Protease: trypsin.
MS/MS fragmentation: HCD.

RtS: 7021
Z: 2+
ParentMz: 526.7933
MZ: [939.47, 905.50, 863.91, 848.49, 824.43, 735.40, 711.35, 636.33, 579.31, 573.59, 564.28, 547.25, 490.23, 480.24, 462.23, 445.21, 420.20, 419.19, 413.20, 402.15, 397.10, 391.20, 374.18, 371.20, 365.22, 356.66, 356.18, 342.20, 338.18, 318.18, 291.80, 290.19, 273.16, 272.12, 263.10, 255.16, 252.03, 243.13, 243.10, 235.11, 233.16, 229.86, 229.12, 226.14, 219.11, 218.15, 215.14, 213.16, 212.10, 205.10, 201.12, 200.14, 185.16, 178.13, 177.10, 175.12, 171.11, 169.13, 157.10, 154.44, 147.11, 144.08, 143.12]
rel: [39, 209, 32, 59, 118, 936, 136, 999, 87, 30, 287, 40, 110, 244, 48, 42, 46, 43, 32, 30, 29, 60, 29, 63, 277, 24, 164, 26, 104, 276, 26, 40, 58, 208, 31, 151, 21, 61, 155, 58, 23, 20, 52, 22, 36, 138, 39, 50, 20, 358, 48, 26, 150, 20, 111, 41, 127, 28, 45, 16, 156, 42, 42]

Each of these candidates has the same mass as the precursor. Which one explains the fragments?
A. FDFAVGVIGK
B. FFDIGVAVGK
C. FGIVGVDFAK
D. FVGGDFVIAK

Result: C, FGIVGVDFAK.

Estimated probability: 0.99
Peak labels: 147.11 y1; 218.15 y2; 365.22 y3; 480.24 y4; 579.31 y5; 636.33 y6; 735.40 y7; 848.49 y8; 205.10 b2; 318.18 b3; 200.14 y2-H2O; 201.12 y2-NH3; 462.23 y4-H2O; 177.10 a2; 290.19 a3; 143.12 int. GI-CO; 157.10 int. VG; 171.11 int. GI; 185.16 int. IV-CO; 213.16 int. IV; 219.11 int. FA; 235.11 int. DF-CO; 263.10 int. DF; 272.12 int. GVD; 371.20 int. VGVD; 419.19 int. GVDF
Looks chimeric with: LDLFPEYR, 2+, precursor 526.77. Ions: 175.12 y1; 229.12 b2; 338.18 y2; 342.20 b3; 564.28 y4; 711.35 y5; 824.43 y6